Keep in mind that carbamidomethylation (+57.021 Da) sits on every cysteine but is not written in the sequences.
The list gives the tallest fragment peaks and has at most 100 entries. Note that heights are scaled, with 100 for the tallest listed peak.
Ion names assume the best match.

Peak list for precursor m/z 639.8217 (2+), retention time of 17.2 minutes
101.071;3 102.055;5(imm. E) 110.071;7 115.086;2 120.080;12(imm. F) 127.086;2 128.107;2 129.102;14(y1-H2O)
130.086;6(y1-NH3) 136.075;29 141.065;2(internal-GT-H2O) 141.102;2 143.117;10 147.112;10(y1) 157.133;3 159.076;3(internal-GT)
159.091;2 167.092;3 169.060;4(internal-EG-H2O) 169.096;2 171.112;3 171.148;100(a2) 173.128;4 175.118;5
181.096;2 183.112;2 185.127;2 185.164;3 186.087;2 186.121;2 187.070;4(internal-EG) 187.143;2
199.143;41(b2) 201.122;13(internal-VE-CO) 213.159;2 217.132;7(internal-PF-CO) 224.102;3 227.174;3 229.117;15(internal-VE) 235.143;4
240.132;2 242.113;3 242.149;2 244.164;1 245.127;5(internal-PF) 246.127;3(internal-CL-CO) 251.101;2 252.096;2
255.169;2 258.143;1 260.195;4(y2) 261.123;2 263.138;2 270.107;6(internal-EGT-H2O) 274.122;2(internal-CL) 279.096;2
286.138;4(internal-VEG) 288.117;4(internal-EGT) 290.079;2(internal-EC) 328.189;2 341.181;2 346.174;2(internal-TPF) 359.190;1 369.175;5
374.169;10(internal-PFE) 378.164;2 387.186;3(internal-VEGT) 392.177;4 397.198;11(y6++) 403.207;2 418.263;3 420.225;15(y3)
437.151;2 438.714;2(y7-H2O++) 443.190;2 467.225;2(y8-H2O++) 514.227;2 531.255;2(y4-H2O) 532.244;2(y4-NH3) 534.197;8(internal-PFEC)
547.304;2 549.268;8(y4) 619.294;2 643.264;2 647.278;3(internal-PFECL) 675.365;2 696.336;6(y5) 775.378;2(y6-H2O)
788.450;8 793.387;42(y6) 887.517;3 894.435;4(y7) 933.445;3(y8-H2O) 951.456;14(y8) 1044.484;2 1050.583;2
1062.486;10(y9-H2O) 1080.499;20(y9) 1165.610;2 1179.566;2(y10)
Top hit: VVEGTPFECLK (confident)
Modifications: only the fixed ones | Elemental formula: C57H91N13O18S | Precursor mass error: -2.9 ppm | Intensity explained: 71% | Bond coverage: 10 of 10 | Precursor neutral mass: 1277.629 Da | Residues whose order the peaks leave open: none

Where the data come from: Proteolytic enzyme: trypsin. Instrument used: Q Exactive HF. Fragmentation used: HCD.